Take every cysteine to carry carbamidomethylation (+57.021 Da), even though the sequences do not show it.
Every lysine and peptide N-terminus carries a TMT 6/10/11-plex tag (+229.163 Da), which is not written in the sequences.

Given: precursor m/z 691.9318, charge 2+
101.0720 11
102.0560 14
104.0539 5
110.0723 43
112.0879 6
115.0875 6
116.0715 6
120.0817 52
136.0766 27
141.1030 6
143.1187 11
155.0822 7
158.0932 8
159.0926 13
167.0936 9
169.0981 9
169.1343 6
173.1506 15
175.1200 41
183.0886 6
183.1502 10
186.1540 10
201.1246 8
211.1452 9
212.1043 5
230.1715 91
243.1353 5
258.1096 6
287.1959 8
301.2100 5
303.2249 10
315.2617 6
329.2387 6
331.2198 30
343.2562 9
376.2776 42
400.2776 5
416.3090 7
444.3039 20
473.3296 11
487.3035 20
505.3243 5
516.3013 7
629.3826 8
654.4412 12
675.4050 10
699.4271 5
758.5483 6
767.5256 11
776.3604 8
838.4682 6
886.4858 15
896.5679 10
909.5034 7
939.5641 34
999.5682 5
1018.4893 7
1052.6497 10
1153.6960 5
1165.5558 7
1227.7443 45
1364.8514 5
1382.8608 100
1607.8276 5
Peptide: TLPLLEAAGIR 0.99
Elemental formula: C60[13C]4H112N15[15N]O17; Protein: ATP phosphoribosyltransferase (hisG, Q0K686); Position in protein: 25-35; Organism: Cupriavidus necator; Measured neutral mass: 1381.849 Da; Peptide ends: one end was not made by the enzyme
Matched peaks: 175.1200 y(1); 487.3035 y(5); 939.5641 y(9); 1052.6497 y(10); 331.2198 b(1); 444.3039 b(2); 654.4412 b(4); 767.5256 b(5); 896.5679 b(6); 158.0932 y(1)-17; 303.2249 a(1); 416.3090 a(2); 1382.8608 precursor; 102.0560 immonium E; 112.0879 immonium R-17; 230.1715 whole tag

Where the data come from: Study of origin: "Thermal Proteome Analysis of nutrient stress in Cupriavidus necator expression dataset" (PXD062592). Source organism: Cupriavidus necator H16. The proteins had been digested by trypsin. The peptides were measured on Q Exactive. Note that fragments of known charge are reported as if singly charged.